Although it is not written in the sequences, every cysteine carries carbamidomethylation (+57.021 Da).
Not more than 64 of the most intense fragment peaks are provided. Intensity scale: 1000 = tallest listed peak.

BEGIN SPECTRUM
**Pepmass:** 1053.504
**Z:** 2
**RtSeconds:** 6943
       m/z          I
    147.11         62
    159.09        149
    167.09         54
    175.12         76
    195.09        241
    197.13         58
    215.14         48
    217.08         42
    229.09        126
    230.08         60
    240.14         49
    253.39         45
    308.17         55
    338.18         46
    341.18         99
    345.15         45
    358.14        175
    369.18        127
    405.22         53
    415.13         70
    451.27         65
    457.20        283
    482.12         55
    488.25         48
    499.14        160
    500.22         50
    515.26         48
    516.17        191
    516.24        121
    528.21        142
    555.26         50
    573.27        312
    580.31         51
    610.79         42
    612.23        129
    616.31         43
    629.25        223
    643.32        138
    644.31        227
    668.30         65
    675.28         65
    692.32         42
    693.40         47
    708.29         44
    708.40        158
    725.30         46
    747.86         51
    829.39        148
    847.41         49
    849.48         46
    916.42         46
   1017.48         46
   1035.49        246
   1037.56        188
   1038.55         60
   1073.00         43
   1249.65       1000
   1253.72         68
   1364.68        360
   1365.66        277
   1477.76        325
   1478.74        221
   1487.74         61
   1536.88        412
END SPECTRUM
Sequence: NDDGNILDPDSTGVIELYR
How sure: 0.99
Formula: C89H140N24O35
Neutral mass: 2104.993 Da
Residues the ladder does not order: N1-D2, D3-N5, P9-D10, S11-T12, G13-V14
Marked peaks: y(1) (175.12); b(2) (230.08); y(2) (338.18); y(3) (451.27); b(5)-NH3 (499.14); b(5) (516.17); y(4) (580.31); b(6)-NH3 (612.23); b(6) (629.25); y(5) (693.40); b(7)-NH3 (725.30); y(7) (849.48); y(9) (1037.56); y(11) (1249.65); y(12) (1364.68); y(13) (1477.76)

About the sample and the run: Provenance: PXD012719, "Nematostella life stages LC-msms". The sample was sourced from Nematostella vectensis. The protein sample was treated with trypsin for digestion. The spectra come from Q Exactive, and fragmentation was by HCD.